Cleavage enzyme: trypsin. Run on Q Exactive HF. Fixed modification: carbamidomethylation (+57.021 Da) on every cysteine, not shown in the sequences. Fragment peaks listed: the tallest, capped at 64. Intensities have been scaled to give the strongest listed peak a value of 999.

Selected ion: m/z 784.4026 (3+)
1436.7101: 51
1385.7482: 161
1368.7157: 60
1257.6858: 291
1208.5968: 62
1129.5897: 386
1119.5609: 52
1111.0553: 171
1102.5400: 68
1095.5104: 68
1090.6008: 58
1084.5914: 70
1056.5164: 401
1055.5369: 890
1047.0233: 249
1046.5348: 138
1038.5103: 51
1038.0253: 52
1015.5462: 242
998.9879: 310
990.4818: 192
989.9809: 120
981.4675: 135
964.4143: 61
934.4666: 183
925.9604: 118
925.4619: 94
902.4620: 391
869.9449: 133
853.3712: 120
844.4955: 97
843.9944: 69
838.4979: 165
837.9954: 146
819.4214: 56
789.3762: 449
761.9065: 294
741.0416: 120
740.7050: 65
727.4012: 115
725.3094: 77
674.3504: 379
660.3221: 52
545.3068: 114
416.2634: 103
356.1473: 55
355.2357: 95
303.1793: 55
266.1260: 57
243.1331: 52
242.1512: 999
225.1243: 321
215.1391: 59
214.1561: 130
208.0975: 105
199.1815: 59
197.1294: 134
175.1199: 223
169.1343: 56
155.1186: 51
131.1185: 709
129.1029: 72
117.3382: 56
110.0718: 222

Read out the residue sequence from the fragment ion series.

The precursor m/z of 784.4026 at charge 3+ translates to a neutral mass of 2350.186 Da.

In the y series, reading runs from the C-terminus and begins at water plus a proton (19.018):
y1 175.1199: +156.1021 = R
y2 303.1793: +128.0594 = Q
y3 416.2634: +113.0841 = L/I
y4 545.3068: +129.0434 = E
y5 674.3504: +129.0436 = E
y6 789.3762: +115.0258 = D
y7 902.4620: +113.0858 = L/I
y8 1015.5462: +113.0842 = L/I
y9 1129.5897: +114.0435 = N
y10 1257.6858: +128.0961 = K
y11 1385.7482: +128.0624 = Q
Gap from the last y ion to MH+: 965.45 = a gap (residues unknown)

The b ions, taken from the N-terminus, build up from a proton (1.007):
b2 242.1512: +241.1439 = a gap, perhaps L/I + Q
b3 355.2357: +113.0845 = L/I

b 355.2357 plus y 1385.7482 differs from the neutral mass plus two protons by 611.22 = a gap (residues unknown)

From these steps alone: (241.1439 Da)L(611.22 Da)QKNLLDEELQR. L is written for L/I.

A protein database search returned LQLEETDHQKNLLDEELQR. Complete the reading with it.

The gap of 241.1439 is LQ, calculated 241.143.
The gap of 611.22 is EETDH, calculated 611.219.
Total: 2350.176 Da calculated, 2350.186 Da from the precursor.

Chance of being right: 99%
Assignments:
b2	242.1512
y17^2+	1055.5369
y6	789.3762
y7	902.4620
y9	1129.5897
y5	674.3504
b2-17	225.1243
y16^2+	998.9879
y12^2+	761.9065
y10	1257.6858
y17-17^2+	1047.0233
y8	1015.5462
y1	175.1199
H immonium	110.0718
y16-17^2+	990.4818
y15^2+	934.4666
y18-17^2+	1111.0553
y11	1385.7482
y14^2+	869.9449
a2	214.1561
y16-18^2+	989.9809
y15-17^2+	925.9604
y4	545.3068
y3	416.2634
b3	355.2357
y15-18^2+	925.4619
y11-17	1368.7157
internal LE-28	215.1391
internal HQ	266.1260
y13^2+	819.4214
y2	303.1793
y18^2+	1119.5609
internal LE	243.1331
b11-17^2+	660.3221